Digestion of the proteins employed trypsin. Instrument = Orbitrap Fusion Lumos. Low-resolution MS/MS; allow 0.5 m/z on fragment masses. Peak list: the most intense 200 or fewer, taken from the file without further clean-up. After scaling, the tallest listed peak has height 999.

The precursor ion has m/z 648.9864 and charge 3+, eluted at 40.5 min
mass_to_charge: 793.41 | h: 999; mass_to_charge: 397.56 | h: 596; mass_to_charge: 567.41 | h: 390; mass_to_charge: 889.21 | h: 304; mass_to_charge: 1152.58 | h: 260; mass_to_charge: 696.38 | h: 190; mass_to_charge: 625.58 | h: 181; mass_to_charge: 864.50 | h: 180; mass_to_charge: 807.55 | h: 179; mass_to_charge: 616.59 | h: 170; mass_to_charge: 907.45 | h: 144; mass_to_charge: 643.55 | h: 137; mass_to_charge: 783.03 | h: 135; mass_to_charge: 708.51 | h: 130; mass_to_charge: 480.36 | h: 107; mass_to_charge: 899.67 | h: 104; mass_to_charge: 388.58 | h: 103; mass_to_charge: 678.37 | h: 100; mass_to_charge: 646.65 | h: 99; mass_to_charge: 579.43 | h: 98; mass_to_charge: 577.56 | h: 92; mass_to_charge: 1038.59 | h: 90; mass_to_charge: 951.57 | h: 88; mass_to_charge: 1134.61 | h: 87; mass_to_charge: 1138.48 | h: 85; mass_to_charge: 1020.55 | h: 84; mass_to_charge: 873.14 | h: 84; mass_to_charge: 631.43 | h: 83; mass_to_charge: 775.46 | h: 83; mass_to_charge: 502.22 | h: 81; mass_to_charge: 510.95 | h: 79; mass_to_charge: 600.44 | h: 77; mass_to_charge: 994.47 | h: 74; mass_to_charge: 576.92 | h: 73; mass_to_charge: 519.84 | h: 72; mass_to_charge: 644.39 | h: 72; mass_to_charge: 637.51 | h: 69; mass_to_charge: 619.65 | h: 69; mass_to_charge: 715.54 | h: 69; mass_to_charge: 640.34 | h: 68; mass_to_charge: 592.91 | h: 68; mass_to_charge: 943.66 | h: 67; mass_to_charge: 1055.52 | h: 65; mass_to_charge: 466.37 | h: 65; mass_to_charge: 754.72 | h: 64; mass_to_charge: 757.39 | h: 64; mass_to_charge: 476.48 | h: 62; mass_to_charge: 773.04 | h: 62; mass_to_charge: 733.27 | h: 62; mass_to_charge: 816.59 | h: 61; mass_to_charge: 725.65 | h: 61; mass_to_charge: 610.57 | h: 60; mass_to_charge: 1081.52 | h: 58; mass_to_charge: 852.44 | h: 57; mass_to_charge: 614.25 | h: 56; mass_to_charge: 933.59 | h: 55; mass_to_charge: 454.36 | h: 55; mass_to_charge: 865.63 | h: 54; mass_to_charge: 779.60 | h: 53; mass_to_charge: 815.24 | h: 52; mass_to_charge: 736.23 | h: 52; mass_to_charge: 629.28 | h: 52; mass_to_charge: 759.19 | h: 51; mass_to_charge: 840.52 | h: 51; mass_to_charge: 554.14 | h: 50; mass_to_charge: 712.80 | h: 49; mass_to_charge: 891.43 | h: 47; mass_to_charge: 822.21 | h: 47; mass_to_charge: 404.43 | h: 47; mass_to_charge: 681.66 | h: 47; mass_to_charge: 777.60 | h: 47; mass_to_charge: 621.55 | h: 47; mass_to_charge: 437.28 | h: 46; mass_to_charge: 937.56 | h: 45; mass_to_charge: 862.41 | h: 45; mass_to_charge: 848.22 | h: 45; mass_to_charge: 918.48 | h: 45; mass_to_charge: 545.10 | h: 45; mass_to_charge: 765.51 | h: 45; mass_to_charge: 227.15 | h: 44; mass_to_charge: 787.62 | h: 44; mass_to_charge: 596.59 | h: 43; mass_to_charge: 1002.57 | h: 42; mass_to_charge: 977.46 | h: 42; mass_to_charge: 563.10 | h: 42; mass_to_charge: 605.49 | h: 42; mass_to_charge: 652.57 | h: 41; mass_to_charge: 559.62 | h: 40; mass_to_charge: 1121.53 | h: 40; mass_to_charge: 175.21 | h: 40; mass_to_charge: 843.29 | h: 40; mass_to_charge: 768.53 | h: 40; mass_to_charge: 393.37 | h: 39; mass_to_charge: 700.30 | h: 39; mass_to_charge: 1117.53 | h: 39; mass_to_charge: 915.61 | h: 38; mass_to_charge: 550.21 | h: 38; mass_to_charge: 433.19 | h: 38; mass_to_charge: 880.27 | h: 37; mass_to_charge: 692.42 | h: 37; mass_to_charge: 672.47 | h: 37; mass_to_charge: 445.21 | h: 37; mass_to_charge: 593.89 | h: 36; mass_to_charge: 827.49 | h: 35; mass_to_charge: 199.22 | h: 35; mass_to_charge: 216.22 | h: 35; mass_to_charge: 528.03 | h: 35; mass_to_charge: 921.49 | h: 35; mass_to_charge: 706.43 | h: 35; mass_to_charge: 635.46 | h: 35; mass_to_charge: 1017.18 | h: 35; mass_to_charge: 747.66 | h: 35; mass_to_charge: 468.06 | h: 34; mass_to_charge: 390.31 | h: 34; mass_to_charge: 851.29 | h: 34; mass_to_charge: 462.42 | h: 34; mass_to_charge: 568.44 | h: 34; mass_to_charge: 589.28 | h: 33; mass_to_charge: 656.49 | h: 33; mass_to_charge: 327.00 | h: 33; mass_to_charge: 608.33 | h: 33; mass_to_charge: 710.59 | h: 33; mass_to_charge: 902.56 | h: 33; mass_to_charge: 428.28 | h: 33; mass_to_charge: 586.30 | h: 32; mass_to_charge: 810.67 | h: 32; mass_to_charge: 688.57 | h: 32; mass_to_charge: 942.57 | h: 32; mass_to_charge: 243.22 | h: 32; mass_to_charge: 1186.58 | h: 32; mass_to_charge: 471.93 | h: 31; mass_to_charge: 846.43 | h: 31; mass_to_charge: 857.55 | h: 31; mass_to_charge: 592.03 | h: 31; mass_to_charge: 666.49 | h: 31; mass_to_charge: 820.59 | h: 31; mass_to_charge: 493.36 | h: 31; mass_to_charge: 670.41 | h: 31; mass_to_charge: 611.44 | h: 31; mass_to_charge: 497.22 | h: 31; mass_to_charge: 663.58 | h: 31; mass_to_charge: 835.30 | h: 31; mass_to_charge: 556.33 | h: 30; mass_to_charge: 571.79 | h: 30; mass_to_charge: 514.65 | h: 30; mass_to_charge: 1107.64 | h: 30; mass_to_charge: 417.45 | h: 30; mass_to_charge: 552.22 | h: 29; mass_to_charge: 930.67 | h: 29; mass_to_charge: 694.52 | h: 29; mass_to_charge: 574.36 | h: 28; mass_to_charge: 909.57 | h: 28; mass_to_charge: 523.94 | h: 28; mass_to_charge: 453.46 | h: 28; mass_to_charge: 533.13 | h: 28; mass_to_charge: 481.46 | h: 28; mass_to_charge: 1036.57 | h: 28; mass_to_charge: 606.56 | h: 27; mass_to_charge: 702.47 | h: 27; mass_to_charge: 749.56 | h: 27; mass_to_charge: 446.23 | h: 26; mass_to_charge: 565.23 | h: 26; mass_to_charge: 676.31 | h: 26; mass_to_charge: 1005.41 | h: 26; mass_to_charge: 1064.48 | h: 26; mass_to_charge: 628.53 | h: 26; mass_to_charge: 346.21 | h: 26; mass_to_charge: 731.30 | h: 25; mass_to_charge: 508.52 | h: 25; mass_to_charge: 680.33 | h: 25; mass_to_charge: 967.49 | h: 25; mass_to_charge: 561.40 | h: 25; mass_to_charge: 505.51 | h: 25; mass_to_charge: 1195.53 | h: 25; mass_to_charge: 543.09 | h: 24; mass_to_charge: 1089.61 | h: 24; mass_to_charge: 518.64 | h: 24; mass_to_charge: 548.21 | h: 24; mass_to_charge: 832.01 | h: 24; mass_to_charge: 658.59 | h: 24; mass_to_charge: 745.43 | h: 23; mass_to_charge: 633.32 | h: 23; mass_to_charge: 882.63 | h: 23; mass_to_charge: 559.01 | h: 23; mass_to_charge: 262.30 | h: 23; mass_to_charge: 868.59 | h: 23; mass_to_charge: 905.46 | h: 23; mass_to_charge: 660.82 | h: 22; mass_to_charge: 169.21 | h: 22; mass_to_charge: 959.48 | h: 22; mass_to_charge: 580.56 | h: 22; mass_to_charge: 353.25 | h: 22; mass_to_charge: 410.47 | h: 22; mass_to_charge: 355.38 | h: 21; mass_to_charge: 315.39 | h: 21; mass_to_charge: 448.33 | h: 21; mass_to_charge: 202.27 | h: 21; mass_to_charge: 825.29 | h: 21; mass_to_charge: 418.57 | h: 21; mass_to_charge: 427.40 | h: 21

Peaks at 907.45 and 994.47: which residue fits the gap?
The match is serine (S): gap 87.02, residue mass 87.03.

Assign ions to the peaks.
175.21	y1 +R
480.36	y4 +SMS
567.41	y5 +S
696.38	y6 +E
793.41	y7 +P
397.56	y7++
907.45	y8 +N
994.47	y9 +S
1081.52	y10 +S
1138.48	y11 +G
216.22	b2 +SK
353.25	b3 +H
466.37	b4 +L
579.43	b5 +L
708.51	b6 +E
807.55	b7 +V
864.50	b8 +G
951.57	b9 +S
1038.59	b10 +S
1152.58	b11 +N
625.58	b12++ +P
678.37	y6-H2O
775.46	y7-H2O
1020.55	b10-H2O
1134.61	b11-H2O
616.59	b12-H2O++
481.46	y4 13C
568.44	y5 13C
580.56	b5 13C

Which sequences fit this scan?
1. SKHLLEVGSSNPESSMSR - 0.99

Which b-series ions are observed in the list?
b2, b3, b4, b5, b6, b7, b8, b9, b10, b11 and b12.

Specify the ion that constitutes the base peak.
The ion y7 accounts for m/z 793.41: the last 7 residues (PESSMSR), charge 1+.

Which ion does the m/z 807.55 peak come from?
m/z 807.55: b7, the first 7 residues (SKHLLEV), charge 1+.

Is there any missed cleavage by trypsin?
n = 1; after K2.